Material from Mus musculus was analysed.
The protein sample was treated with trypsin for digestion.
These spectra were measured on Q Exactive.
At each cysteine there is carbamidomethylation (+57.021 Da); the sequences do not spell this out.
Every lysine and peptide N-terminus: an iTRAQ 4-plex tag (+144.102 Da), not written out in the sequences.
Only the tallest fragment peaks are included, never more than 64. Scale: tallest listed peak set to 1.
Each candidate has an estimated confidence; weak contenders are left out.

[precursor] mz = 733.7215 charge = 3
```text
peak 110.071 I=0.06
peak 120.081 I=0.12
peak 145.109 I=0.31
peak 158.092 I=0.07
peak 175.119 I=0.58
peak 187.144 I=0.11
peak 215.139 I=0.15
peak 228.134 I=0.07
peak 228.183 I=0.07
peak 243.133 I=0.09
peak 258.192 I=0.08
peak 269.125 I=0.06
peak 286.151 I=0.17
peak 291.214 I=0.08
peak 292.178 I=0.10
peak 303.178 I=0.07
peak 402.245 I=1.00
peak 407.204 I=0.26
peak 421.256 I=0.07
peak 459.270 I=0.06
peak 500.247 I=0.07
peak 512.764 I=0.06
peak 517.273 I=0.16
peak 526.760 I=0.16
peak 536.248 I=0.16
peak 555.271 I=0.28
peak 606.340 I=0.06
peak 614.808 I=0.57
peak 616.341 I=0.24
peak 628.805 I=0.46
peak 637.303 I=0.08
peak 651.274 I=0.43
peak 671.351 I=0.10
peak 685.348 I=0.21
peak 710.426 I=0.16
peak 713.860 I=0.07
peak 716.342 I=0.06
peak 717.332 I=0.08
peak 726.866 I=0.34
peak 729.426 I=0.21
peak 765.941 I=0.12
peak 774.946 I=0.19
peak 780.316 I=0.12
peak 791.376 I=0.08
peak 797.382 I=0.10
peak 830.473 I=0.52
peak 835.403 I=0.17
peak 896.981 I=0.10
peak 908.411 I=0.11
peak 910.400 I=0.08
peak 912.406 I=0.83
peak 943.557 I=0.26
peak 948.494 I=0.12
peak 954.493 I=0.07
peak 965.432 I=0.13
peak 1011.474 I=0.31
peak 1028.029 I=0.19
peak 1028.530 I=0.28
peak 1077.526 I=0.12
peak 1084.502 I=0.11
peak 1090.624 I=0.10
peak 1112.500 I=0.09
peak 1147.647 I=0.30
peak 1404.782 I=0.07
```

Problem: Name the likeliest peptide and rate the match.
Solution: FDEDEKGFITIVDVQR (0.99)

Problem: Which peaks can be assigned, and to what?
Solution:
120.081,immonium F
145.109,tag ion
158.092,y1-NH3+
175.119,y1+
187.144,internal IT-CO
215.139,internal IT
228.134,internal VQ
286.151,y2-NH3+
292.178,b1+
303.178,y2+
402.245,y3+
407.204,b2+
459.270,internal EKG
500.247,y4-NH3+
517.273,y4+
526.760,b6++
536.248,b3+
555.271,b7++
606.340,internal EKGF
616.341,y5+
628.805,b8++
651.274,b4+
685.348,b9++
710.426,y11++
726.866,b10-H2O++
729.426,y6+
765.941,y12-H2O++
774.946,y12++
780.316,b5+
830.473,y7+
896.981,y14++
943.557,y8+
954.493,y15++
1090.624,y9+
1147.647,y10+